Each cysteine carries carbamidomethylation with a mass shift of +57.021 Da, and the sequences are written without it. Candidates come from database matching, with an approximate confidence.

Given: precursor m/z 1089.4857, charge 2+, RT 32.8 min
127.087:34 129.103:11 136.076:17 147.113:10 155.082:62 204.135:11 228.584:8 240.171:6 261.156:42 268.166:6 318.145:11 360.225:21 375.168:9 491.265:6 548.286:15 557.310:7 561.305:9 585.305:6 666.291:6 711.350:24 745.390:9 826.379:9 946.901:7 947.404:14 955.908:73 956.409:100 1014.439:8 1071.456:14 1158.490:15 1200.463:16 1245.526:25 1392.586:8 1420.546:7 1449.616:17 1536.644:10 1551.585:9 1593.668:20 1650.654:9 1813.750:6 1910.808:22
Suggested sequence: GPIPGYGSGFSSGGMDYGMVGGK (confidence 0.99)
Modifications: none | Calculated monoisotopic mass: 2176.9558 Da | Precursor error: +0.5 ppm | Intensity explained: 90% | Bond coverage: 19 of 22 | From protein: Trinucleotide repeat-containing gene 6B protein (TNRC6B, Q9UPQ9) | Residues: 1366-1388 | Protein's organism: Homo sapiens | Residues whose order the peaks leave open: G1-P2, G5-Y6, G14-M15
Peak labels: a2 = 127.087; y1-H2O = 129.103; imm. Y = 136.076; y1 = 147.113; b2 = 155.082; y2 = 204.135; a3 = 240.171; y3 = 261.156; b3 = 268.166; internal-PGY = 318.145; y4 = 360.225; internal-PGYG = 375.168; y5 = 491.265; y6 = 548.286; a6 = 557.310; b6 = 585.305; y7 = 711.350; y8 = 826.379; y20-H2O++ = 946.901; y20-H2O++ isotope = 947.404; y20++ = 955.908; y20++ isotope = 956.409; y10 = 1014.439; y11 = 1071.456; y12 = 1158.490; y13 = 1245.526; y14 = 1392.586; y15 = 1449.616; y16 = 1536.644; y17 = 1593.668; y19 = 1813.750; y20 = 1910.808

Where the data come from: The sample analysed here came from Homo sapiens. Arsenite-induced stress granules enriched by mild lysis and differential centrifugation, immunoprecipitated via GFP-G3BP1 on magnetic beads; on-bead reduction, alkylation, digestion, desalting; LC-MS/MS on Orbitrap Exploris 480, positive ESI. The protein sample was treated with trypsin for digestion. MS/MS on Orbitrap Exploris 480, fragmentation by HCD.